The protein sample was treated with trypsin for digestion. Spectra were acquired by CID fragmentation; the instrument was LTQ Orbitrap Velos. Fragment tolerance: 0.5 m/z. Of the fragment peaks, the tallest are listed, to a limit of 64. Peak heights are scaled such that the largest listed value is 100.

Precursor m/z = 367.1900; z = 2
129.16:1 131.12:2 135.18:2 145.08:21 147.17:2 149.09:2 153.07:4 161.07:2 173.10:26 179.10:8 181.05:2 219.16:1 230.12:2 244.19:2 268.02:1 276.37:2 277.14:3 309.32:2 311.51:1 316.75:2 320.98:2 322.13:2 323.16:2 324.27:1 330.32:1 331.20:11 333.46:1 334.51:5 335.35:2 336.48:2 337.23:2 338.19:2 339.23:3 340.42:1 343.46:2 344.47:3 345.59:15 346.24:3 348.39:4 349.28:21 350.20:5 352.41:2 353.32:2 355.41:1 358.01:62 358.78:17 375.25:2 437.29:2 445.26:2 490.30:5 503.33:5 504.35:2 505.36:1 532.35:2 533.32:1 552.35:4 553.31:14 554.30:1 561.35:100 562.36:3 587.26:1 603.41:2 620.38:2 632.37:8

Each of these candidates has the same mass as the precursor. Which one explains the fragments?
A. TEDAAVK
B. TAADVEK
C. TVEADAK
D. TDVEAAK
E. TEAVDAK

The answer is TAADVEK, option B. Matches among the b and y ions: 6 for A, 11 for B, 7 for C, 5 for D and 6 for E.

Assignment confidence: 99%
Fragment annotation: 375.25 [y3], 490.30 [y4], 561.35 [y5], 632.37 [y6], 173.10 [b2], 145.08 [a2], 331.20 [a4], 358.01 [precursor-H2O(2+)], 562.36 [y5 isotope]